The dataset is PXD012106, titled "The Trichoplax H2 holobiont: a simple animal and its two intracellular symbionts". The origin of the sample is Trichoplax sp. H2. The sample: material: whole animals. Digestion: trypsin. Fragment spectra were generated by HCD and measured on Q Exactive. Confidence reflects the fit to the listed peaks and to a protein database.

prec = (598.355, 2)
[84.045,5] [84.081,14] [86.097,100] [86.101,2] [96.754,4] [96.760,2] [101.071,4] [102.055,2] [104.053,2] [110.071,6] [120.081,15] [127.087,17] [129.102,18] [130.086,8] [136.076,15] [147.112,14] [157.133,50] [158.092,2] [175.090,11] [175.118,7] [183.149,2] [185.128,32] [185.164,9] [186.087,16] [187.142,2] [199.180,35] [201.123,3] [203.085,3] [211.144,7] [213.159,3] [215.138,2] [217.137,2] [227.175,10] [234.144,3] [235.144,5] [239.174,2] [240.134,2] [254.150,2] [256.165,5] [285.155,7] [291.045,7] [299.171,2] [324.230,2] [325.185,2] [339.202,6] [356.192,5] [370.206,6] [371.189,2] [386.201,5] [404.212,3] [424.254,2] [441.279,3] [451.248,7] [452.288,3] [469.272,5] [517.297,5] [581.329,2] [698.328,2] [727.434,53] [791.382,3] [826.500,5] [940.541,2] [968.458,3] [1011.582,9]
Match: AIANVPLIQEK
Estimated probability: 99%
PTMs: none | Bond coverage: 7 of 10 | From protein: Crooked neck-like protein 1 (TRIADDRAFT_33203, B3SCA0) | Residues the ladder does not order: A1-I2, P6-L7, Q9-E10
Annotated peaks:
| m/z | ion |
|---|---|
| 86.097 | Imm-L/I |
| 727.434 | y6 |
| 157.133 | a2 |
| 199.180 | internal-LI-CO |
| 185.128 | b2 |
| 129.102 | y1-H2O |
| 186.087 | internal-AN |
| 84.081 | Imm-K-NH3 |
| 147.112 | y1 |
| 227.175 | internal-LI |
| 1011.582 | y9 |
| 130.086 | y1-NH3 |
| 285.155 | internal-ANV |
| 211.144 | internal-PL |
| 370.206 | b4 |
| 517.297 | y4 |
| 256.165 | b3 |
| 386.201 | y3-H2O |
| 826.500 | y7 |
| 469.272 | b5 |
| 84.045 | Imm-E-H2O |
| 101.071 | Imm-Q |
| 441.279 | a5 |
| 452.288 | internal-PLIQ |
| 404.212 | y3 |
| 183.149 | internal-PL-CO |
| 324.230 | internal-PLI |
| 158.092 | internal-AN-CO |
| 424.254 | internal-NVPL |
| 102.055 | Imm-E |
| 581.329 | internal-PLIQE |
| 940.541 | y8 |
| 371.189 | internal-IQE |
| 299.171 | internal-IAN |